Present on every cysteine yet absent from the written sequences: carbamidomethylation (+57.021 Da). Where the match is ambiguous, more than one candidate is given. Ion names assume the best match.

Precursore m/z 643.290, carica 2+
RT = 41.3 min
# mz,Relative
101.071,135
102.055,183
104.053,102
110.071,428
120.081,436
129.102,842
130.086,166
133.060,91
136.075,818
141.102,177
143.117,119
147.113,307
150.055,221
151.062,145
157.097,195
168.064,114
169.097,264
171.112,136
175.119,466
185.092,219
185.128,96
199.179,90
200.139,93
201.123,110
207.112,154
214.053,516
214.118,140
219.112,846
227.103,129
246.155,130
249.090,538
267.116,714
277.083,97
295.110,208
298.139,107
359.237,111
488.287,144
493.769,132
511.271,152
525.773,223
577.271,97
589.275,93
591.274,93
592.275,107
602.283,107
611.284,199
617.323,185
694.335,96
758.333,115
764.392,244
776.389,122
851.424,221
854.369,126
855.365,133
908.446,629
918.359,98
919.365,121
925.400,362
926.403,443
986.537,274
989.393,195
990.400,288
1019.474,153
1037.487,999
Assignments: 102.055 (immonium E); 104.053 (immonium M); 120.081 (immonium F); 175.119 (y1); 185.092 (b2-CH4SO); 246.155 (y2); 249.090 (b2); 359.237 (y3); 488.287 (y4); 617.323 (y5); 764.392 (y6); 851.424 (y7); 908.446 (y8); 1019.474 (y9-H2O); 1037.487 (y9)
Rank 1: TM[+15.9949]EGSFEEIAR (confidence 99%)
PTMs: oxidation on M2
Chemical formula: C53H84N14O21S
Theoretical neutral mass: 1284.5656 Da
Explained intensity: 30%
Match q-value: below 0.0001
Source protein: DNA damage-binding protein 1 (A0A7M7LMT6)
Taxon: Nasonia vitripennis
Observed mass: 1284.565 Da
Order taken from the database: T1-M2

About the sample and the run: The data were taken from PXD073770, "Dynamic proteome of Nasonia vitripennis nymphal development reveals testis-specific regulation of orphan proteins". Origin (species): Nasonia vitripennis. Enzyme: trypsin. Acquisition was done on Q Exactive HF.